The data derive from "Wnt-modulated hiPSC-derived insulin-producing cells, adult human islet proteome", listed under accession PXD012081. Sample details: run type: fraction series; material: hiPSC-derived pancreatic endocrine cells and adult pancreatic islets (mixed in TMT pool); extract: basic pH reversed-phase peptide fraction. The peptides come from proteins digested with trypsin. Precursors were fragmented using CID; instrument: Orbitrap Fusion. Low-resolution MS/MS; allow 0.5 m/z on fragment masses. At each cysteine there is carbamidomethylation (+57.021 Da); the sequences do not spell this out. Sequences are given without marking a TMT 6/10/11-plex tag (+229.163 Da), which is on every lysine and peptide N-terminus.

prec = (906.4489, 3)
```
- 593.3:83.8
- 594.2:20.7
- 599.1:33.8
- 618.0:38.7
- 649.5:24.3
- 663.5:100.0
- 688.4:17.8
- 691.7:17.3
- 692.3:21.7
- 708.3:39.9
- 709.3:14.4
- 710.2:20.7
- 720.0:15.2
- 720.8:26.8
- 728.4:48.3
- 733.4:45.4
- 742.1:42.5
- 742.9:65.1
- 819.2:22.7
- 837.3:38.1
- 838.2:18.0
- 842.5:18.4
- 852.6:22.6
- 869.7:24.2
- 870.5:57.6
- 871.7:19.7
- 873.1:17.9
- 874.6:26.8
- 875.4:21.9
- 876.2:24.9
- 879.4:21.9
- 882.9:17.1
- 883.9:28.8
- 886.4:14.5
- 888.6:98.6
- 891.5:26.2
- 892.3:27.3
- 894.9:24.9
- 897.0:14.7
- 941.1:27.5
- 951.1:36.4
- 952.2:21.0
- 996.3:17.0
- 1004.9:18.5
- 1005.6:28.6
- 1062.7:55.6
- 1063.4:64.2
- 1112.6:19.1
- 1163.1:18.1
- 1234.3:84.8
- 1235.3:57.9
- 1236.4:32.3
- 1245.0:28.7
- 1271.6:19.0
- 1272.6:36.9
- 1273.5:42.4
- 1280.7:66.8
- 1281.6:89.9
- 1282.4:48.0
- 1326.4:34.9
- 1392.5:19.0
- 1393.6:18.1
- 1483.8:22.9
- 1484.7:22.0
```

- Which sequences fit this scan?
  1. YTSEKEEGTPWNEDCGK [firm, 99%]

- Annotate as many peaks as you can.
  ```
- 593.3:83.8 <y3>
- 594.2:20.7 <y3 isotope>
- 599.1:33.8 <b6++>
- 618.0:38.7 <y8++>
- 649.5:24.3 <?>
- 663.5:100.0 <b7++>
- 688.4:17.8 <?>
- 691.7:17.3 <b8++>
- 692.3:21.7 <?>
- 708.3:39.9 <y4>
- 709.3:14.4 <y4 isotope>
- 710.2:20.7 <b4>
- 720.0:15.2 <?>
- 720.8:26.8 <?>
- 728.4:48.3 <?>
- 733.4:45.4 <?>
- 742.1:42.5 <?>
- 742.9:65.1 <b9++>
- 819.2:22.7 <y5-H2O>
- 837.3:38.1 <y5>
- 838.2:18.0 <y5 isotope>
- 842.5:18.4 <?>
- 852.6:22.6 <?>
- 869.7:24.2 <?>
- 870.5:57.6 <?>
- 871.7:19.7 <?>
- 873.1:17.9 <?>
- 874.6:26.8 <?>
- 875.4:21.9 <?>
- 876.2:24.9 <?>
- 879.4:21.9 <?>
- 882.9:17.1 <?>
- 883.9:28.8 <b11++>
- 886.4:14.5 <?>
- 888.6:98.6 <?>
- 891.5:26.2 <?>
- 892.3:27.3 <?>
- 894.9:24.9 <?>
- 897.0:14.7 <?>
- 941.1:27.5 <b12++>
- 951.1:36.4 <y6>
- 952.2:21.0 <y6 isotope>
- 996.3:17.0 <?>
- 1004.9:18.5 <?>
- 1005.6:28.6 <b13++>
- 1062.7:55.6 <?>
- 1063.4:64.2 <b14++>
- 1112.6:19.1 <y15++>
- 1163.1:18.1 <?>
- 1234.3:84.8 <y8>
- 1235.3:57.9 <y8 isotope>
- 1236.4:32.3 <?>
- 1245.0:28.7 <?>
- 1271.6:19.0 <?>
- 1272.6:36.9 <?>
- 1273.5:42.4 <?>
- 1280.7:66.8 <?>
- 1281.6:89.9 <?>
- 1282.4:48.0 <?>
- 1326.4:34.9 <?>
- 1392.5:19.0 <y10>
- 1393.6:18.1 <y10 isotope>
- 1483.8:22.9 <b9>
- 1484.7:22.0 <b9 isotope>
```

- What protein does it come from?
  Nucleolar protein 8 (NOL8, Q76FK4), residues 1006 to 1022.

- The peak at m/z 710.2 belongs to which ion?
  The signal at m/z 710.2 corresponds to b4, namely the first 4 residues (YTSE), charge 1+.

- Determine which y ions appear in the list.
  y3, y4, y5, y6, y8, y10 and y15.

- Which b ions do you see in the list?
  b4, b6, b7, b8, b9, b11, b12, b13 and b14.